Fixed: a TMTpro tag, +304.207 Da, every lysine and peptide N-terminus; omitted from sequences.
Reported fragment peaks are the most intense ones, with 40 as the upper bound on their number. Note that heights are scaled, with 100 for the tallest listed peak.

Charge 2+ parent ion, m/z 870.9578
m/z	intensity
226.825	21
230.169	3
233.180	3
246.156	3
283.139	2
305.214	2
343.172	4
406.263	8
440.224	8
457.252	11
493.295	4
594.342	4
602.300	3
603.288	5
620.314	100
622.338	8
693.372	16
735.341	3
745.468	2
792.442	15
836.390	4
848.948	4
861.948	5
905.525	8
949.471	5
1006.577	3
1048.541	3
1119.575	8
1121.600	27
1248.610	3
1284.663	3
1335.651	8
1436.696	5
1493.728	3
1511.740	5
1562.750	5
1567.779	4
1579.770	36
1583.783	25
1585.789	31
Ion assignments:
y2 +AR: 246.156
y4 +PN: 457.252
y5 +Y: 620.314
y6 +D: 735.341
y7 +T: 836.390
y8 +L: 949.471
y9 +V: 1048.541
y10 +A: 1119.575
y11 +E: 1248.610
y12 +S: 1335.651
b1 +T: 406.263
b2 +S: 493.295
b3 +E: 622.338
b4 +A: 693.372
b5 +V: 792.442
b6 +L: 905.525
b7 +T: 1006.577
b8 +D: 1121.600
b9 +Y: 1284.663
y3-NH3: 343.172
y4-NH3: 440.224
y5-NH3: 603.288
a3: 594.342
p-H2O++: 861.948
internal-PNA: 283.139
tag ion: 305.214
Call: TSEAVLTDYPNAR
P(correct): 0.99
Mods: only the fixed ones
Chemical formula: C69[13C]7H122N18[15N]2O26
Calculated mass: 1739.9015 Da
Bonds covered: 10 of 12
Organism: Bdellovibrio bacteriovorus
Precursor neutral mass: 1739.901 Da
Order not shown by the fragments: P10-N11, A12-R13

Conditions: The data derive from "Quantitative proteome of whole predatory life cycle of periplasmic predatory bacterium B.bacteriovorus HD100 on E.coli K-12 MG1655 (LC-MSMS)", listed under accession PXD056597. The sample was sourced from Bdellovibrio bacteriovorus HD100. Experimental condition: strain: HD100 and K-12 MG1655; material: cell pellet; genotype: wild type; medium: Ca/HEPES buffer. The sample was digested using trypsin. The measurements were made on Orbitrap Fusion Lumos.